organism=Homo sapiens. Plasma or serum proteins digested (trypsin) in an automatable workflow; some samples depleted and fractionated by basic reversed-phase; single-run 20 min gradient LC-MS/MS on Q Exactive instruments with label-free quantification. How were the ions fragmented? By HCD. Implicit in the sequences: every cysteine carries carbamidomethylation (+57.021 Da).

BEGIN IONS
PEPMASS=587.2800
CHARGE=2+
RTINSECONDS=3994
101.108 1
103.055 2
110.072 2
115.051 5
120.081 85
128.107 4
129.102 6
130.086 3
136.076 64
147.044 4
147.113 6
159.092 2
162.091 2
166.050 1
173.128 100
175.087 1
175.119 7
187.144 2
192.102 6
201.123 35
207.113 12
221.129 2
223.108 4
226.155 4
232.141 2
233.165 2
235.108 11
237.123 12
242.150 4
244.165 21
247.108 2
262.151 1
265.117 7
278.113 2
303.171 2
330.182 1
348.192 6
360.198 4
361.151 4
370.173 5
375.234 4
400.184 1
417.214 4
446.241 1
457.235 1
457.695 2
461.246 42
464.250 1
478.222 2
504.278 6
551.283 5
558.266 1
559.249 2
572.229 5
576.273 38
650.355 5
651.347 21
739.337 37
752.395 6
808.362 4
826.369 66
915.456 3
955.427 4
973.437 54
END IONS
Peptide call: SLFSYN[+0.9840]TQGR (confidence 99%)
Backbone bonds with an ion: 8 of 9
Organism: Homo sapiens
Precursor neutral mass: 1172.545 Da
Order taken from the database: S1-L2
Explained peaks:
- F immonium, 120.08
- Y immonium, 136.08
- a2, 173.13
- y1, 175.12
- b2, 201.12
- FS-CO internal, 207.11
- y2, 232.14
- FS internal, 235.11
- b3-H2O, 330.18
- b3, 348.19
- y3, 360.20
- y6++, 370.17
- b4-H2O, 417.21
- y4, 461.25
- y8-H2O++, 478.22
- y5-H2O, 558.27
- y5-NH3, 559.25
- y5, 576.27
- y6, 739.34
- y7-H2O, 808.36
- y7, 826.37
- y8-H2O, 955.43
- y8, 973.44